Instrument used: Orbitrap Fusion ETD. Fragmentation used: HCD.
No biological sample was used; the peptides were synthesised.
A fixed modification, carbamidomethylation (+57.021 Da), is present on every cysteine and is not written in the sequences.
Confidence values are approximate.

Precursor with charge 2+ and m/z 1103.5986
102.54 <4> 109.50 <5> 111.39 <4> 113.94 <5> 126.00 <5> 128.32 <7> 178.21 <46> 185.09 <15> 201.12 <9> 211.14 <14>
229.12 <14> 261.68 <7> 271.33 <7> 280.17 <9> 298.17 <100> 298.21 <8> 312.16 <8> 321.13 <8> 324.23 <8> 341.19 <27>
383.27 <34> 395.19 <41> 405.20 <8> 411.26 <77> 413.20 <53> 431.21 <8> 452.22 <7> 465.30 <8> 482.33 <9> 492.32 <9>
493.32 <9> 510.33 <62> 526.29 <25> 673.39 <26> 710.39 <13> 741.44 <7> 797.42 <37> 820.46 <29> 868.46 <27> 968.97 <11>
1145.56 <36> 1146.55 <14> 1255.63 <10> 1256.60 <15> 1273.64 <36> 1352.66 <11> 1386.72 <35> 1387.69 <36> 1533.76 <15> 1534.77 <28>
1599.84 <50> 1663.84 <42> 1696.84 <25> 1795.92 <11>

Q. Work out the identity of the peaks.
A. 341.19 -> y3+ +HGK, 710.39 -> y6+ +LQQ, 797.42 -> y7+ +S, 868.46 -> y8+ +A, 1145.56 -> y10+ +NY, 1273.64 -> y11+ +Q, 1386.72 -> y12+ +L, 1533.76 -> y13+ +F, 1696.84 -> y14+ +Y, 1795.92 -> y15+ +V, 185.09 -> b2+ +SP, 298.17 -> b3+ +L, 411.26 -> b4+ +I, 510.33 -> b5+ +V, 673.39 -> b6+ +Y, 820.46 -> b7+ +F, 452.22 -> y4-NH3+, 1255.63 -> y11-H2O+, 1256.60 -> y11-NH3+, 280.17 -> b3-H2O+, 492.32 -> b5-H2O+, 383.27 -> a4+, 482.33 -> a5+, 201.12 -> SL internal, 211.14 -> PL internal, 324.23 -> PLI internal, 1146.55 -> y10+ iso1

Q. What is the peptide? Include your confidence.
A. {"SPLIVYFLQNYASLQQHGK": "90%"}